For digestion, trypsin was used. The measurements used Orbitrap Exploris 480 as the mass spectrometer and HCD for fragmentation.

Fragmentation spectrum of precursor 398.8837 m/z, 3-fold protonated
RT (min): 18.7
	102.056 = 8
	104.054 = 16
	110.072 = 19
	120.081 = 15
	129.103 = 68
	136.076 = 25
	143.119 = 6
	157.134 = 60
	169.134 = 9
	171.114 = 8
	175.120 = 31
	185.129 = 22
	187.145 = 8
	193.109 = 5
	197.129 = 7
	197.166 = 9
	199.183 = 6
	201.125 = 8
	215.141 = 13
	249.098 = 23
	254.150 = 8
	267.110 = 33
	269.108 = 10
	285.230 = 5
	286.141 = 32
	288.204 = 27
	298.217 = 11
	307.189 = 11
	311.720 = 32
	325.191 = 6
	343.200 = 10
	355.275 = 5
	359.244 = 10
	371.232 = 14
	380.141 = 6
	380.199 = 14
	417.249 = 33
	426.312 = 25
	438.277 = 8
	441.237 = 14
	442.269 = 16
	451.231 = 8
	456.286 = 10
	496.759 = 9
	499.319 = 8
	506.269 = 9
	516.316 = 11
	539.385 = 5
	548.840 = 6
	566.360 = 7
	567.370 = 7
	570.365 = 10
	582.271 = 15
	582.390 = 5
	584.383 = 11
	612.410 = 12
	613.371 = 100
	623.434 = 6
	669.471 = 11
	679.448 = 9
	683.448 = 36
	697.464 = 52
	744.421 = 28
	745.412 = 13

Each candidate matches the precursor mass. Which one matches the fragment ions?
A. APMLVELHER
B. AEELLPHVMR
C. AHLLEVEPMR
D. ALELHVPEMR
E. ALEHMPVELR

ALEHMPVELR (E). Matched b and y ions by option: 1 for A, 1 for B, 1 for C, 3 for D and 11 for E.

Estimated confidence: almost certain, 99%
Interpreted peaks: 175.120 (y1), 288.204 (y2), 417.249 (y3), 516.316 (y4), 613.371 (y5), 307.189 (y5²⁺), 744.421 (y6), 441.237 (y7²⁺), 185.129 (b2), 451.231 (b4), 582.271 (b5), 496.759 (y8-H2O²⁺), 157.134 (a2), 102.056 (imm(E)), 104.054 (imm(M)), 110.072 (imm(H))